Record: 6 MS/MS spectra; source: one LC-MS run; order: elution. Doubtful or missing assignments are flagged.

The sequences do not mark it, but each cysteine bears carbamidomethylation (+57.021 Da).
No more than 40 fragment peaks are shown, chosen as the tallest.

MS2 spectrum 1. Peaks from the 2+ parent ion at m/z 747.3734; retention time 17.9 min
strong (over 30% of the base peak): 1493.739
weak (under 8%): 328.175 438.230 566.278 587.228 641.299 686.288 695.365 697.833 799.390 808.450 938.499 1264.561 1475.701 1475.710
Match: VIDDNELKEGYAK (90%)
Precursor error: -5.8 ppm; Cleavages seen: 5 of 12; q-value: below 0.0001; Neutral mass: 1492.732 Da
Assigned peaks: 438.230 [y4], 641.299 [y11^2+], 686.288 [b6], 695.365 [y6], 697.833 [y12^2+], 799.390 [b7], 808.450 [y7], 1264.561 [y11-NH3], 1493.739 [precursor]

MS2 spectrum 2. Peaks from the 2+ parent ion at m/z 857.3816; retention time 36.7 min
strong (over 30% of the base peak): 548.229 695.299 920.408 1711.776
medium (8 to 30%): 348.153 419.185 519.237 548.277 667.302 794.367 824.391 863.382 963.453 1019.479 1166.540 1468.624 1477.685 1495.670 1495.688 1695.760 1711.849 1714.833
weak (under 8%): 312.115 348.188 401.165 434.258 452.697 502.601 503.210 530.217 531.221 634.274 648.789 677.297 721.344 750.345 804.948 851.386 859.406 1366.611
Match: AFEAEFVGQSETENR (99%)
Precursor error: -9.1 ppm; Cleavages seen: 7 of 14; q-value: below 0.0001; Neutral mass: 1712.749 Da
Assigned peaks: 348.153 [b3], 419.185 [b4], 530.217 [b5-H2O], 548.229 [b5], 667.302 [a6], 677.297 [b6-H2O], 695.299 [b6], 794.367 [b7], 851.386 [b8], 863.382 [y7], 920.408 [y8], 1019.479 [y9], 1166.540 [y10], 1366.611 [y12], 1495.670 [y13]

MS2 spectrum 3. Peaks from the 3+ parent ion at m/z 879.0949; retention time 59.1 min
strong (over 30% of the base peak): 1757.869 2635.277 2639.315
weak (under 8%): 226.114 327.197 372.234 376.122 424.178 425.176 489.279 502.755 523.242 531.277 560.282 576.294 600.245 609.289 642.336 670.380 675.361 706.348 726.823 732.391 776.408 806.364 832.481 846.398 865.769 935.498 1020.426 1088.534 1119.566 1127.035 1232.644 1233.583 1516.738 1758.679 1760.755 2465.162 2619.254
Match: VAVNFGKENEEWLDDITVDDAKK (90%)
Precursor error: -7.0 ppm; Cleavages seen: 9 of 22; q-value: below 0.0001; Neutral mass: 2634.263 Da
Assigned peaks: 502.755 [y9^2+], 560.282 [y10^2+], 576.294 [y5], 609.289 [b11^2+], 675.361 [y6], 776.408 [y7], 1088.534 [b10], 1119.566 [y10], 1232.644 [y11], 1516.738 [b13], 2465.162 [y21], 2635.277 [precursor]

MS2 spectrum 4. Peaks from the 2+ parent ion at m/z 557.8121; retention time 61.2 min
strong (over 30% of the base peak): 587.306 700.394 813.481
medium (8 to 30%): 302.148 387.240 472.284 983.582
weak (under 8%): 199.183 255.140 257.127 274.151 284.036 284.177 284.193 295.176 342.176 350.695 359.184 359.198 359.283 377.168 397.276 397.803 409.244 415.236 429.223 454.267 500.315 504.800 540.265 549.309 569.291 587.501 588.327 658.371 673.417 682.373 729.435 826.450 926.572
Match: MGLILDLSPR (50%); else MGLILDISPR (50%)
Neutral mass: 1113.610 Da
Assigned peaks for the first candidate: 255.140 [y2-NH3], 284.193 [int. GLI], 302.148 [b3], 342.176 [y3-NH3], 350.695 [y6^2+], 359.198 [y3], 387.240 [a4], 397.276 [int. GLIL], 415.236 [b4], 454.267 [y4-H2O], 472.284 [y4], 549.309 [precursor-NH3^2+], 569.291 [y5-H2O], 587.306 [y5], 682.373 [y6-H2O], 700.394 [y6], 813.481 [y7], 926.572 [y8], 983.582 [y9]

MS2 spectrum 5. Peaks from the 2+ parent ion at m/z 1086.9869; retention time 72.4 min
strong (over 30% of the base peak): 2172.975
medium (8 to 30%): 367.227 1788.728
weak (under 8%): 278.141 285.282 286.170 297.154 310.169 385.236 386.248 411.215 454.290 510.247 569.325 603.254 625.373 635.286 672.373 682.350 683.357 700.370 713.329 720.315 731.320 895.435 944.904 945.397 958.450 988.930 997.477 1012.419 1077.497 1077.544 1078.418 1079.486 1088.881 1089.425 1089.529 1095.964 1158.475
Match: VVSVPSMEWFEEQDAEYK (90%)
Precursor error: -5.9 ppm; Cleavages seen: 7 of 17; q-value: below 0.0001; Neutral mass: 2171.959 Da
Assigned peaks: 286.170 [b3], 310.169 [y2], 367.227 [b4-H2O], 385.236 [b4], 510.247 [y4], 569.325 [b6], 682.350 [b7-H2O], 700.370 [b7], 997.477 [b9-H2O], 1158.475 [y9], 1788.728 [y14]

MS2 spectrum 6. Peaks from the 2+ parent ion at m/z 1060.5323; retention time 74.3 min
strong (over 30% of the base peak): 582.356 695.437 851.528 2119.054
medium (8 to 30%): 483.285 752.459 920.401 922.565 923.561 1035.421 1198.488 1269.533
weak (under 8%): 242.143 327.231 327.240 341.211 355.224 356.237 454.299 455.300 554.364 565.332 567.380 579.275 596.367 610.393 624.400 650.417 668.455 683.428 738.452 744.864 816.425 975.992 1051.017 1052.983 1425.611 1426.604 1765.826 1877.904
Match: AAVLQVLGVAYDPEDATMEK (99%)
Precursor error: -0.3 ppm; Cleavages seen: 10 of 19; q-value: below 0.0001; Neutral mass: 2119.050 Da
Assigned peaks: 454.299 [int. LQVL], 483.285 [b5], 554.364 [a6], 565.332 [b6-NH3], 579.275 [y5], 582.356 [b6], 695.437 [b7], 752.459 [b8], 851.528 [b9], 920.401 [y8], 922.565 [b10], 923.561 [b10 isotope], 1035.421 [y9], 1198.488 [y10], 1269.533 [y11], 1425.611 [y13], 1426.604 [y13 isotope], 1765.826 [y16]

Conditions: Proteolysis was carried out with trypsin.